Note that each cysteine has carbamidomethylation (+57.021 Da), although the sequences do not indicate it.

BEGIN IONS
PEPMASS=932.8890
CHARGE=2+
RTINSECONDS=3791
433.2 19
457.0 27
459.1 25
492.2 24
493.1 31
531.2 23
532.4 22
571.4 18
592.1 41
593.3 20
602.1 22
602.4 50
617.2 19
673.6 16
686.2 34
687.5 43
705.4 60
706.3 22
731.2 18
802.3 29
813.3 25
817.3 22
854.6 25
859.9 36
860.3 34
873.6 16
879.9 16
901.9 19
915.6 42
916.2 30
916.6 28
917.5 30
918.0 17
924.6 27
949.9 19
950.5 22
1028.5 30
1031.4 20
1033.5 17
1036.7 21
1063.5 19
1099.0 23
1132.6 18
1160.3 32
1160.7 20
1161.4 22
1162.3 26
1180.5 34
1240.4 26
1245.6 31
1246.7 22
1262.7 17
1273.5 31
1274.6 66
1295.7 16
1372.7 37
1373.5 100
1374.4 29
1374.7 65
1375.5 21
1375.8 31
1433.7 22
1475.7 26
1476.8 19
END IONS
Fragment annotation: {"y4": 493.1, "y5": 592.1, "y6": 705.4, "b5": 571.4, "b6": 686.2, "b8": 916.2, "b9": 1031.4, "b10": 1160.3, "b11": 1273.5, "b12": 1372.7, "y5 iso1": 593.3, "y6 iso1": 706.3}
Interpretation: IDKDVDTEDEIVDDED
Reliability: 99%
Formula: C75H117N17O38
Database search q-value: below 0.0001
Species: Prymnesium parvum
Residues whose order the peaks leave open: I1-V5, T7-E8, D13-D16

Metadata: Biological source: Prymnesium parvum. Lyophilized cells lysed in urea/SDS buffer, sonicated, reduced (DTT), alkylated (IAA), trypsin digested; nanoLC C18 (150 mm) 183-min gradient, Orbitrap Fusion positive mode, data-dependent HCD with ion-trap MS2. Digestion enzyme: trypsin. Which instrument and fragmentation? Orbitrap Fusion and CID. Fragments were measured at unit resolution, so match them within 0.5 m/z.